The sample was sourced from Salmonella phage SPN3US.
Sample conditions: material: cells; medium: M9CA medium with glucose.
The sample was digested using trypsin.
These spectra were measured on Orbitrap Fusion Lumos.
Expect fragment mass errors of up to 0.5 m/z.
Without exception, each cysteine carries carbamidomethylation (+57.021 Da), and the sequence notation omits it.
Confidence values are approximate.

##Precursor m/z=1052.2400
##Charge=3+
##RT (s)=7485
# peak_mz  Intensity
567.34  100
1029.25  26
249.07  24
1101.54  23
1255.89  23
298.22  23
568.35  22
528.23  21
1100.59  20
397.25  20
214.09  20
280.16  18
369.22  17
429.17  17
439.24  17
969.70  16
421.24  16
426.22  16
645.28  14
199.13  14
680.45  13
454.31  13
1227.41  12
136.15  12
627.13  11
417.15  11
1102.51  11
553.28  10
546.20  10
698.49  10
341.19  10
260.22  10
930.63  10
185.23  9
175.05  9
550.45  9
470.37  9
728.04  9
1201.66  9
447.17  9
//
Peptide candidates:
1. TM[Oxidation]PTVVGPEGLPSETEIAQSLAHLLPPILK (confidence 90%)
PTMs: oxidation on M2
Formula: C142H236N34O44S
Theoretical neutral mass: 3153.6995 Da
Mass error: -0.4 ppm
Matched intensity: 54%
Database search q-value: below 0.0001
Observed mass: 3153.698 Da
Order taken from the database: T1-M2, P3-T4, P8-L11, P12-Q19, S20-A22, P27-I28, L29-K30
Fragment annotation: y2 (260.22), y4 (470.37), y5 (567.34), y6 (680.45), y7++ (397.25), y8 (930.63), y11 (1201.66), y19++ (1029.25), y23++ (1227.41), y24++ (1255.89), y28+++ (969.70), b2 (249.07), b4 (447.17), b5 (546.20), b6 (645.28), b4-H2O (429.17), b5-H2O (528.23), y5 13C (568.35)